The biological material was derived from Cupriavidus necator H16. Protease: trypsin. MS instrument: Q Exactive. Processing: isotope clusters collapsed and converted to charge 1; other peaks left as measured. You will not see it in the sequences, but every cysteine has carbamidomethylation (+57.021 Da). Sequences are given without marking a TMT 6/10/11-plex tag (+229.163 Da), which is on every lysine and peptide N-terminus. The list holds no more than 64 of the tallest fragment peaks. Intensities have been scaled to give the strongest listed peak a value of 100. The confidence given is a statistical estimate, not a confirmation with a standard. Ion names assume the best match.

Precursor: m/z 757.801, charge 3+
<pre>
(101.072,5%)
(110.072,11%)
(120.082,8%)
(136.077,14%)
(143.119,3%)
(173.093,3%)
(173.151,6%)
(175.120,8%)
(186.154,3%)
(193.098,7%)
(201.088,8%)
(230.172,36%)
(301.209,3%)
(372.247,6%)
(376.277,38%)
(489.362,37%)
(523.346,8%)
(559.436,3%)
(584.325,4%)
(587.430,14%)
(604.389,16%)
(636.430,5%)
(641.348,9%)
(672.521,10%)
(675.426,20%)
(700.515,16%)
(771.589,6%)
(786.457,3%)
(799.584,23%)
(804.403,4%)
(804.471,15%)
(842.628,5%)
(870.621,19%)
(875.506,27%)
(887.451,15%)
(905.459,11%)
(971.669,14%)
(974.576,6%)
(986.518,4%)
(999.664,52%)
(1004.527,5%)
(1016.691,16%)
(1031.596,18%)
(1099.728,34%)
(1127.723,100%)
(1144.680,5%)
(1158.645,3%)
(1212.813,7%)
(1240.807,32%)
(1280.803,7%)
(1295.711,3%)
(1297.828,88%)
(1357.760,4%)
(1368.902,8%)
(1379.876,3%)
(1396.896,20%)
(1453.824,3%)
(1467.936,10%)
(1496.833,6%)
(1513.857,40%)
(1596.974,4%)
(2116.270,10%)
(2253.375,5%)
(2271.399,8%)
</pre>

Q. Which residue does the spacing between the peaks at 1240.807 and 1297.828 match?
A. A gap of 57.021 fits glycine (G), residue mass 57.021.

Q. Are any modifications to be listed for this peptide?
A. None to report.

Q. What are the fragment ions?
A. 376.277 -> y(1) +K; 489.362 -> y(2) +I; 604.389 -> y(3) +D; 675.426 -> y(4) +A; 804.471 -> y(5) +E; 875.506 -> y(6) +A; 974.576 -> y(7) +V; 1031.596 -> y(8) +G; 1144.680 -> y(9) +L; 587.430 -> b(1) +K; 700.515 -> b(2) +I; 799.584 -> b(3) +V; 870.621 -> b(4) +A; 999.664 -> b(5) +E; 1127.723 -> b(6) +Q; 1240.807 -> b(7) +L; 1297.828 -> b(8) +G; 1396.896 -> b(9) +V; 1467.936 -> b(10) +A; 1596.974 -> b(11) +E; 1280.803 -> b(8)-NH3; 1379.876 -> b(9)-NH3; 559.436 -> a(1); 672.521 -> a(2); 771.589 -> a(3); 842.628 -> a(4); 971.669 -> a(5); 1099.728 -> a(6); 1212.813 -> a(7); 1368.902 -> a(9); 2271.399 -> prec; 173.093 -> AE-CO internal; 201.088 -> AE internal; 101.072 -> Q immonium; 230.172 -> tag ion

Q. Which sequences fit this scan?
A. {"KIVAEQLGVAEADIK": "99%"}

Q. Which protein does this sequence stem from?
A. Acyl carrier protein (acpP, Q0K8M2), residues 10 to 24.

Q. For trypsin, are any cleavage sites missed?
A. 1 (after K1).